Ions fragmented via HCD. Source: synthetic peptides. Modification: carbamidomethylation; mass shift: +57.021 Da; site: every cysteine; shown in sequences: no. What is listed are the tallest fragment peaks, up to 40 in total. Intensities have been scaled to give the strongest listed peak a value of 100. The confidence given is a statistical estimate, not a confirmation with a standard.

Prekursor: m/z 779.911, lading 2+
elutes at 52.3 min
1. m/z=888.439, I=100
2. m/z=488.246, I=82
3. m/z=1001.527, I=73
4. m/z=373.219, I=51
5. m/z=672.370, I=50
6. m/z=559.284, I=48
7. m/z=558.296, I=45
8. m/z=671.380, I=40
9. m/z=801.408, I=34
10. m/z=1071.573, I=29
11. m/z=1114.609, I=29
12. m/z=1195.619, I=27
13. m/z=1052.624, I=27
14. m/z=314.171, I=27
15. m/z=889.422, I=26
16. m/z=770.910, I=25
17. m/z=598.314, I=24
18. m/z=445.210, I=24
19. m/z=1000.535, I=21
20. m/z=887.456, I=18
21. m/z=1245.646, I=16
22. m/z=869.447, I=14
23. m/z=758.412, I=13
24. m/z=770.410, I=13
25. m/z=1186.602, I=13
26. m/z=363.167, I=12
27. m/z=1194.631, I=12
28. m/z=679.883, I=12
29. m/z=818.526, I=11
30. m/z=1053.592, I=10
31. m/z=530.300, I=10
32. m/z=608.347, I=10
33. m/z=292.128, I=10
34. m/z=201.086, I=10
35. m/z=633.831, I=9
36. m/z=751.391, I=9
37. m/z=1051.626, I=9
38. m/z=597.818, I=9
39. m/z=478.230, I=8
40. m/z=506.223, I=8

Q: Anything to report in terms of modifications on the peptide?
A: The answer is no.

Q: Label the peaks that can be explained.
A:
ion	m/z
y8	888.44
y4	488.25
y9	1001.53
y3	373.22
y6	672.37
y5	559.28
b5	558.30
b6	671.38
y7	801.41
b10	1071.57
y10	1114.61
b3	314.17
parent-H2O++	770.91
b4	445.21
b9	1000.54
b8	887.46
y11	1245.65
b8-H2O	869.45
b7	758.41
b11	1186.60
a5	530.30
b2	201.09

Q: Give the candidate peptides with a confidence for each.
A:
1) AELMLLSEIADPTR (almost certain, 99%)

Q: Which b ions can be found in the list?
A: b2, b3, b4, b5, b6, b7, b8, b9, b10 and b11.

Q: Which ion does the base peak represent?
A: You are looking at y8 at m/z 888.439, which corresponds to the last 8 residues (SEIADPTR), charge 1+.

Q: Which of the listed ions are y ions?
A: y3, y4, y5, y6, y7, y8, y9, y10 and y11.